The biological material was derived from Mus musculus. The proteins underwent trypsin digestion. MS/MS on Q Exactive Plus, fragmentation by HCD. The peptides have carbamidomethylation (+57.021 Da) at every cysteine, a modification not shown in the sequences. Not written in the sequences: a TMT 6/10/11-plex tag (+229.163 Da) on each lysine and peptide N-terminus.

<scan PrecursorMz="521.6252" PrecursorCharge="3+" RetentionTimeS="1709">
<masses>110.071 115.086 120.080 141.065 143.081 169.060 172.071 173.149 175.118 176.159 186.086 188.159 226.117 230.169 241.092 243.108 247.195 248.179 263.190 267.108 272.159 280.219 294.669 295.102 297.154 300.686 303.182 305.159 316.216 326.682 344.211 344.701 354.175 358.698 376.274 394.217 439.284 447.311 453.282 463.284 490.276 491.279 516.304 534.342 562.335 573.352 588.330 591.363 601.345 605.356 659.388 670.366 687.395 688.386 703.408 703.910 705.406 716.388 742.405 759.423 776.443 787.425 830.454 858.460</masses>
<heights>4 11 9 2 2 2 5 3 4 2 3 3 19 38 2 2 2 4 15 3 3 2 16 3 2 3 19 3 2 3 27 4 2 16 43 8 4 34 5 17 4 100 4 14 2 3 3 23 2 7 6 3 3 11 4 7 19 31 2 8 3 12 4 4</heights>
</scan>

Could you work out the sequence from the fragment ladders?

Precursor record: m/z 521.6252 | charge 3+ | neutral mass 1561.854 Da.

y-ion ladder, read starting at the C-terminus, from H2O plus a proton (19.018):
y1 376.274: +357.256 = K(+229.16)
y2 447.311: +71.037 = A
y3 534.342: +87.031 = S
y4 591.363: +57.021 = G
y5 705.406: +114.043 = N
y6 776.443: +71.037 = A
Delta mass, final y ion to intact peptide (MH+): 786.42 = an unassigned stretch

Take a proton (1.007) as the start and read the b series from the N-terminus:
b1 344.211: +343.204 = N with the terminal +229.16
b2 491.279: +147.068 = F
b3 588.330: +97.051 = P
b4 716.388: +128.058 = Q
b5 787.425: +71.037 = A
b6 858.460: +71.035 = A

Peptide: NFPQAANGSAK | calculated mass: 1561.862 Da.

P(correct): 0.99
Ion assignments:
115.086	internal AA-CO
120.080	immonium F
143.081	internal AA
172.071	internal NG
186.086	internal AN
226.117	internal PQ
230.169	tag ion
243.108	internal ANG
297.154	internal PQA
316.216	a1
344.211	b1
376.274	y1
447.311	y2
463.284	a2
491.279	b2
534.342	y3
573.352	y4-H2O
588.330	b3
591.363	y4
687.395	y5-H2O
688.386	y5-NH3
705.406	y5
716.388	b4
759.423	y6-NH3
776.443	y6
787.425	b5
830.454	y7-NH3
858.460	b6